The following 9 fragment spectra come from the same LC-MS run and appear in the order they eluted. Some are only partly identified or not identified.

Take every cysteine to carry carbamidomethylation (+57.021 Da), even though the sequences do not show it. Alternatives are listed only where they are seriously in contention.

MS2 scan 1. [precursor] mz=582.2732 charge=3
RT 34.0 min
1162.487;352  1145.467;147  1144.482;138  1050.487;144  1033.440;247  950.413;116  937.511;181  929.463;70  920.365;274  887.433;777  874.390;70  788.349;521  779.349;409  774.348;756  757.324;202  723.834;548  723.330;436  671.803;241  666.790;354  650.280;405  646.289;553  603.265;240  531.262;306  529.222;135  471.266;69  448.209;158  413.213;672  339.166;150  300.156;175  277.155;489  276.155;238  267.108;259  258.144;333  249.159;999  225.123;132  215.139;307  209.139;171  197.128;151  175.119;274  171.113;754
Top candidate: GLELNYCRNPDHEK [probable]
Precursor mass error: -1.2 ppm | Protein: Plasminogen (LOC106571394, A0A1S3MAB2) | Organism: Salmo salar | Neutral mass: 1743.798 Da
Peak annotations:
276.16 → y2
413.21 → y3
666.79 → y10^2
723.33 → y11^2
171.11 → b2
300.16 → b3
258.14 → y2-H2O
723.83 → y11^2 13C

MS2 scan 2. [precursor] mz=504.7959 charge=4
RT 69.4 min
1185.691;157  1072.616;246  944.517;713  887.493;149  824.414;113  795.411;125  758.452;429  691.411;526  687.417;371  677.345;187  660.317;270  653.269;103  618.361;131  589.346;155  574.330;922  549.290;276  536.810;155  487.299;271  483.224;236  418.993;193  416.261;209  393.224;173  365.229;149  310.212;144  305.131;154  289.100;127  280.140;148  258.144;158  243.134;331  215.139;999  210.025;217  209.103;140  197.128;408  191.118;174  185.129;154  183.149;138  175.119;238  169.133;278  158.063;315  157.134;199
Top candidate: LELAAHPVIKGEALSALQR [secure]
Precursor mass error: +0.9 ppm | Protein: Sulfhydryl oxidase (LOC106584316, A0A1S3PBL0) | Organism: Salmo salar | Neutral mass: 2015.154 Da
Peak annotations:
175.12 → y1
416.26 → y3
487.30 → y4
574.33 → y5
687.42 → y6
758.45 → y7
887.49 → y8
944.52 → y9
1072.62 → y10
536.81 → y10^2
1185.69 → y11
691.41 → y13^2
243.13 → b2
215.14 → a2
157.13 → int(LA-CO)
169.13 → int(PV-CO)
185.13 → int(LA)
197.13 → int(PV)
209.10 → int(AH)
280.14 → int(AAH)
310.21 → int(PVI)
393.22 → int(LAAH)

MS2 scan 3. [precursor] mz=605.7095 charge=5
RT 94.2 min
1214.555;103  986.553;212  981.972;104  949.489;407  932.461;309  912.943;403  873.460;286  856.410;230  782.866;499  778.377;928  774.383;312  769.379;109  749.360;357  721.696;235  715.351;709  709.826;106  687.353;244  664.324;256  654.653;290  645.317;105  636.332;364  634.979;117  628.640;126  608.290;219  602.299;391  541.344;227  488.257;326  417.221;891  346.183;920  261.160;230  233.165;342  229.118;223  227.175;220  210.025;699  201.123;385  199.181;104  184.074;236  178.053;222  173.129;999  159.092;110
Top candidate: IFTLNHSM(+15.99)RPHNDVFHISIFNAAGNR [probable]
Precursor mass error: +5.8 ppm | Protein: Complement C4 (LOC106573398, A0ABM3EVL7) | Organism: Salmo salar | Neutral mass: 3023.511 Da
Peak annotations:
346.18 → y3
417.22 → y4
488.26 → y5
602.30 → y6
749.36 → y7
949.49 → y9
261.16 → b2
981.97 → b16^2
721.70 → b18^3
932.46 → y9-NH3
233.17 → a2

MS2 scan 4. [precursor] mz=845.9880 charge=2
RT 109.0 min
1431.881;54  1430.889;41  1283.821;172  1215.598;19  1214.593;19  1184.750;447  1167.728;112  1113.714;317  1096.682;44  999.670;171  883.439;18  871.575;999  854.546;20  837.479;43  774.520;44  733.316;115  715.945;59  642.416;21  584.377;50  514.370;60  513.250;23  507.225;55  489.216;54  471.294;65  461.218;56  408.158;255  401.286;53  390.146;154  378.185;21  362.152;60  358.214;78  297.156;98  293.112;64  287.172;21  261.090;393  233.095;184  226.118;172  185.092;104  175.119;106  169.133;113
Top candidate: EMFVANKPFLLLIR [secure]
Precursor mass error: -1.5 ppm | Protein: Antithrombin-III (antithrombin, Q9PTA8) | Organism: Salmo salar | Neutral mass: 1689.961 Da
Peak annotations:
175.12 → y1
401.29 → y3
514.37 → y4
774.52 → y6
871.58 → y7
999.67 → y8
1113.71 → y9
1184.75 → y10
1283.82 → y11
642.42 → y11^2
1430.89 → y12
715.95 → y12^2
261.09 → b2
408.16 → b3
507.23 → b4
854.55 → y7-NH3
1096.68 → y9-NH3
1167.73 → y10-NH3
390.15 → b3-H2O
489.22 → b4-H2O
233.10 → a2
837.48 → p-NH3^2
358.21 → int(PFL)
378.19 → int(MFV)
471.29 → int(PFLL)
584.38 → int(PFLLL)
1431.88 → y12 13C

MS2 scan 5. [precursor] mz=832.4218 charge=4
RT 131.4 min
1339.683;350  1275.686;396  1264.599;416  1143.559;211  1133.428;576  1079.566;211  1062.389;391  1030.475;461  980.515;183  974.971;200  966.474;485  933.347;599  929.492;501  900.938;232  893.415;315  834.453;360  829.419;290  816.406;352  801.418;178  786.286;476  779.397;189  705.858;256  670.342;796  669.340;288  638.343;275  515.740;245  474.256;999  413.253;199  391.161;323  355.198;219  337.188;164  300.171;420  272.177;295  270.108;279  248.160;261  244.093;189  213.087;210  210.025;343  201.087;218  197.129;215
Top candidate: WLILNTQQPDGIFNEFAPVIHAEM(+15.99)TGNVR [probable]
Precursor mass error: +0.8 ppm | Neutral mass: 3325.658 Da
Peak annotations:
893.42 → y8
1030.48 → y9
515.74 → y9^2
1143.56 → y10
1339.68 → y12
670.34 → y12^2
705.86 → y13^2
779.40 → y14^2
900.94 → y16^2
300.17 → b2
413.25 → b3
829.42 → y8-CH4SO
966.47 → y9-CH4SO
1079.57 → y10-CH4SO
1275.69 → y12-CH4SO
638.34 → y12-CH4SO^2
980.52 → b8-NH3
272.18 → a2
270.11 → int(PDG)
391.16 → int(FNE)

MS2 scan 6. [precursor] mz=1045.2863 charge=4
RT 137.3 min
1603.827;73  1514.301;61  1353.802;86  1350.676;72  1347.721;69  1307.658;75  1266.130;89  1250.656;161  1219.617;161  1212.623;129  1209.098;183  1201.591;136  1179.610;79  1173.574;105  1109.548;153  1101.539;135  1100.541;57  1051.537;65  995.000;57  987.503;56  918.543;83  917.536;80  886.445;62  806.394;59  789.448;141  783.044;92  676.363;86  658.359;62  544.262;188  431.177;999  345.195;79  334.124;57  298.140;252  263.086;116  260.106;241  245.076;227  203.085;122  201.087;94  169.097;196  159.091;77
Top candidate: M(+15.99)AGLGLYGHYVRPHVGTYLDEAITSIKGYLDKVLPAED [outside chance]; else MAGLGLYGH(+15.99)YVRPHVGTYLDEAITSIKGYLDKVLPAED [outside chance]; else MAGLGLYGHYVRPH(+15.99)VGTYLDEAITSIKGYLDKVLPAED [outside chance]; else MAGLGLYGHYVRP(+15.99)HVGTYLDEAITSIKGYLDKVLPAED [outside chance]
The fragments leave the site open.
Protein: Apolipoprotein A-II (LOC106605687, A0A1S3RYP1) | Organism: Salmo salar | Neutral mass: 4177.116 Da
Peak annotations (first sequence):
263.09 → y2
334.12 → y3
431.18 → y4
544.26 → y5
886.45 → y8
1219.62 → y11
1347.72 → y12
995.00 → b18^2
1051.54 → b19^2
1173.57 → b21^2
1209.10 → b22^2
806.39 → b22^3
245.08 → y2-H2O
1201.59 → y11-H2O
658.36 → b7-CH4SO
1100.54 → b20-NH3^2
1307.66 → b24-NH3^2
1350.68 → b25-H2O^2
169.10 → int(PA)
201.09 → int(EA)
298.14 → int(PAE)

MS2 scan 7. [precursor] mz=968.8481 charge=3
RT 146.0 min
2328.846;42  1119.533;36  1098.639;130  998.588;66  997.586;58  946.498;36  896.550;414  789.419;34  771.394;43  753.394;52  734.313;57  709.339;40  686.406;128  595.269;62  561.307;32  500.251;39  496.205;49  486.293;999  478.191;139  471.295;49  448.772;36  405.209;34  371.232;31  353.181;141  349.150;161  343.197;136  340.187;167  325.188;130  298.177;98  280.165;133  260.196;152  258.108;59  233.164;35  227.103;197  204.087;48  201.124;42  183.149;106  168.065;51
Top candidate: EAGIFATVNSEANLEFLTTPISIPEIK [probable]
Precursor mass error: +1.9 ppm | Neutral mass: 2903.522 Da
Peak annotations:
260.20 → y2
486.29 → y4
686.41 → y6
896.55 → y8
448.77 → y8^2
997.59 → y9
1098.64 → y10
258.11 → b3
789.42 → b8
1119.53 → b11
371.23 → y3-H2O
353.18 → b4-H2O
500.25 → b5-H2O
771.39 → b8-H2O
201.12 → int(TV)
227.10 → int(PE)
280.17 → int(PIS-H2O)
298.18 → int(PIS)
340.19 → int(IPE)
998.59 → y9 13C

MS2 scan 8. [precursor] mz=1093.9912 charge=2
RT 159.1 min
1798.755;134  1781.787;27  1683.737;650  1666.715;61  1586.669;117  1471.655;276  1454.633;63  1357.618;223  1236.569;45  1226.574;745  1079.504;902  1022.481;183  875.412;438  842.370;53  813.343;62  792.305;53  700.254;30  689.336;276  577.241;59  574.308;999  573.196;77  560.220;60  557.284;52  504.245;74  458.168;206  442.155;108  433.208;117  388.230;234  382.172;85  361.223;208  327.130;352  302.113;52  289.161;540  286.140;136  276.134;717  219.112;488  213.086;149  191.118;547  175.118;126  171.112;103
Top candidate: AFGIDPDNMFGFWDWVGGR [secure]
Precursor mass error: -0.1 ppm | Protein: Glucose-6-phosphate isomerase (LOC106587569, A0A1S3PV75) | Organism: Salmo salar | Neutral mass: 2185.968 Da
Peak annotations:
175.12 → y1
289.16 → y3
388.23 → y4
574.31 → y5
689.34 → y6
875.41 → y7
1022.48 → y8
1079.50 → y9
1226.57 → y10
1357.62 → y11
1471.66 → y12
1586.67 → y13
1683.74 → y14
842.37 → y14^2
1798.76 → y15
219.11 → b2
276.13 → b3
504.25 → b5
557.28 → y5-NH3
1454.63 → y12-NH3
1666.72 → y14-NH3
813.34 → b8-NH3
191.12 → a2
171.11 → int(GI)
213.09 → int(DP)
286.14 → int(GID)
302.11 → int(WD)
327.13 → int(PDN)
433.21 → int(FGID)
442.16 → int(DPDN)
458.17 → int(PDNM)

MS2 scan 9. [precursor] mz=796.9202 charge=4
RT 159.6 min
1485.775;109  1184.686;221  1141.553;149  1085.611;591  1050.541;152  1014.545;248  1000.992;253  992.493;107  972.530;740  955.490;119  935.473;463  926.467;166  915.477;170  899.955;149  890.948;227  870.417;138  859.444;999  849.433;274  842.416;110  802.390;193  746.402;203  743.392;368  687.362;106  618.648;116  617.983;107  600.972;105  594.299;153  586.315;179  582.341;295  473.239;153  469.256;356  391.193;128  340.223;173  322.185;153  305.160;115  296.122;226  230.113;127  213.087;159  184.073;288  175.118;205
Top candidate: TQDKITDIVKDLDPDTAMVLINYIFFR [secure]
Precursor mass error: -0.3 ppm | Protein: Alpha-1-antitrypsin homolog (LOC106608112, A0A1S3SAE4) | Organism: Salmo salar | Neutral mass: 3183.652 Da
Peak annotations:
175.12 → y1
322.19 → y2
469.26 → y3
582.34 → y4
859.44 → y6
972.53 → y7
1085.61 → y8
1184.69 → y9
230.11 → b2
473.24 → b4
586.32 → b5
687.36 → b6
802.39 → b7
915.48 → b8
1014.55 → b9
1485.78 → b13
743.39 → b13^2
849.43 → b15^2
899.96 → b16^2
935.47 → b17^2
1000.99 → b18^2
1050.54 → b19^2
305.16 → y2-NH3
842.42 → y6-NH3
955.49 → y7-NH3
213.09 → b2-NH3
890.95 → b16-H2O^2
926.47 → b17-H2O^2
992.49 → b18-NH3^2
391.19 → int(INY)

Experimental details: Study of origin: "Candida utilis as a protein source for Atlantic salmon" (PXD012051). Sample from Salmo salar. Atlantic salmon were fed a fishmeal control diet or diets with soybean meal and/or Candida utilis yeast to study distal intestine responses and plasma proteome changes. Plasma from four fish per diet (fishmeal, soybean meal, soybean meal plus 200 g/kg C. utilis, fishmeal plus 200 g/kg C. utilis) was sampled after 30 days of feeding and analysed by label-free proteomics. Experimental condition: material: blood plasma. enzyme=trypsin. Tandem mass spectra were obtained on Q Exactive.